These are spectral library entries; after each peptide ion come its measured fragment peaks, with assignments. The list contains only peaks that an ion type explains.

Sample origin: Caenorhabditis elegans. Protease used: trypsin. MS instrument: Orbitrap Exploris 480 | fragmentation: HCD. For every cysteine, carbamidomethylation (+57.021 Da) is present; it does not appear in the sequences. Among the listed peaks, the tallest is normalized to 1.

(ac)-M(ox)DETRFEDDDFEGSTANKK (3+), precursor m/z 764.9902
120.080,1.00 [Imm-F]
129.102,0.19 [y1-H2O]
130.085,0.06 [y1-NH3]
147.112,0.09 [y1]
162.057,0.05 [a1]
187.071,0.07 [int EG]
190.052,0.60 [b1]
245.077,0.08 [int DE]
275.206,0.06 [y2]
305.079,0.11 [b2]
353.195,0.12 [y7++]
389.250,0.12 [y3]
408.713,0.10 [y8-H2O++]
417.718,0.08 [y8++]
460.287,0.09 [y4]
491.253,0.18 [y9++]
548.764,0.07 [y10++]
561.329,0.11 [y5]
648.362,0.12 [y6]
691.274,0.05 [b5]
705.384,0.65 [y7]
743.658,0.18 [precursor-CH4SO+++]
816.419,0.11 [y8-H2O]
834.425,0.34 [y8]
930.421,0.09 [y16++]
967.375,0.09 [b7]
981.496,0.12 [y9]
1052.451,0.26 [y18++]
1082.419,0.06 [b8]
1197.429,0.06 [b9]
1312.461,0.57 [b10]
1459.530,0.06 [b11]
Conf.: 99%